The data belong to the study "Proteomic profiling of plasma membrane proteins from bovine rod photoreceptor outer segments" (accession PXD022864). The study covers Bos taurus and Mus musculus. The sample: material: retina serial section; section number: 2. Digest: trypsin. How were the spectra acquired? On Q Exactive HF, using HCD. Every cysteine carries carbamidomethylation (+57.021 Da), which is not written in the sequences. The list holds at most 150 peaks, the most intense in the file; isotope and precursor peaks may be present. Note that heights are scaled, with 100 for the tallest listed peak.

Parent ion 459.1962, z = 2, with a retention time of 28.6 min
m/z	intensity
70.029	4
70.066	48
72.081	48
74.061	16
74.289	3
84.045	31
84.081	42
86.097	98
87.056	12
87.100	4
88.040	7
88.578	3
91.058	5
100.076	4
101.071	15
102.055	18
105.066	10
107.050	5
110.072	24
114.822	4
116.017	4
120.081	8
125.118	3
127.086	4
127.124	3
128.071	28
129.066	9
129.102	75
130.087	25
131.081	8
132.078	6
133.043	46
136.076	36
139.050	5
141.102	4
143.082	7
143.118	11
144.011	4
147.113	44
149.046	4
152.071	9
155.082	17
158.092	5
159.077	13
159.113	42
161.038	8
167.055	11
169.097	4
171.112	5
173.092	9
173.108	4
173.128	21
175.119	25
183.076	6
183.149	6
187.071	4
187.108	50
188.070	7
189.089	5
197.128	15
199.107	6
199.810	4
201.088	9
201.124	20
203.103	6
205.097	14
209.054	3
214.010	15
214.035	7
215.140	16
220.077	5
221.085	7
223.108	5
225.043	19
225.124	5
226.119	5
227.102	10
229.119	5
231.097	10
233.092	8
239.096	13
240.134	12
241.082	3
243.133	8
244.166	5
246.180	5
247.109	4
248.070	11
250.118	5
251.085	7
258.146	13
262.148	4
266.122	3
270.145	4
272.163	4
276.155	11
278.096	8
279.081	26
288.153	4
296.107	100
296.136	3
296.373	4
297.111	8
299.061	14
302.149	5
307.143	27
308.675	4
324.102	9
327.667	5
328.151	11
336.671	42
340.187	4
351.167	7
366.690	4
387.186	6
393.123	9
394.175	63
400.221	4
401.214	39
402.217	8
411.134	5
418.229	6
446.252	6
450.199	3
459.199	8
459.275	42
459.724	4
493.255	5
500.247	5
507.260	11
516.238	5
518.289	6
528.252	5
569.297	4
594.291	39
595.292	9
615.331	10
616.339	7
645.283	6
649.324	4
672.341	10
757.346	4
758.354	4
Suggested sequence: CYSISCK [highly likely, 95%]
Formula: C37H60N10O13S2; Explained intensity: 35%; Backbone bonds with an ion: 5 of 6; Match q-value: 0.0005; Observed mass: 916.378 Da; Cleavage: one end was not made by the enzyme; Order not shown by the fragments: C1-Y2
Fragment assignments: 147.11 [y1], 307.14 [y2], 394.18 [y3], 507.26 [y4], 594.29 [y5], 324.10 [b2], 411.13 [b3], 129.10 [y1-H2O], 130.09 [y1-NH3], 393.12 [b3-H2O], 133.04 [a1], 296.11 [a2], 459.20 [prec^2+], 270.15 [internal SIS-H2O], 288.15 [internal SIS], 84.08 [Imm-K-NH3], 86.10 [Imm-L/I], 136.08 [Imm-Y], 87.10 [Imm-L/I isotope], 297.11 [a2 isotope], 595.29 [y5 isotope]